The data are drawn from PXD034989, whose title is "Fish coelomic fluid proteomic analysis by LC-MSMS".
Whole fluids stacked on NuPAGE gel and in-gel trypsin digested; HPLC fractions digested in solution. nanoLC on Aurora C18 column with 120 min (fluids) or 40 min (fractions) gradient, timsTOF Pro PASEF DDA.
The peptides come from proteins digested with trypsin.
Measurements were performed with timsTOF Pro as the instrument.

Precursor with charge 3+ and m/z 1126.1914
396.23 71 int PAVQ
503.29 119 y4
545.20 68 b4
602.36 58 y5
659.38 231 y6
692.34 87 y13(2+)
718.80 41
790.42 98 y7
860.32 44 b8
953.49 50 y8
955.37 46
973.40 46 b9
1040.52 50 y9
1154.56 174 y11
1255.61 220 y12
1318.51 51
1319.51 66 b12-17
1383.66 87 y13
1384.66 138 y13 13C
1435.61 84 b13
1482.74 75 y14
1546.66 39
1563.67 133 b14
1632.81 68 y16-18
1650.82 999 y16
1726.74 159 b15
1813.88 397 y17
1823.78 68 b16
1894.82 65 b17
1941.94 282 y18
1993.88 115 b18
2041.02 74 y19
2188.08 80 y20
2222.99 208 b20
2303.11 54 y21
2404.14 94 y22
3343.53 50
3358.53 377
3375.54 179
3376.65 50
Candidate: WNDEGGNSLTDFVQYPAVQTGGSYMGVSQLR
Probability: 99%
Next best: nothing close
PTMs: none | Calculated mass: 3375.5466 Da | Intensity explained: 85% | Bonds covered: 20 of 30 | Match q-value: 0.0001 | Precursor neutral mass: 3375.552 Da | Order taken from the database: W1-E4, G5-S8, S28-R31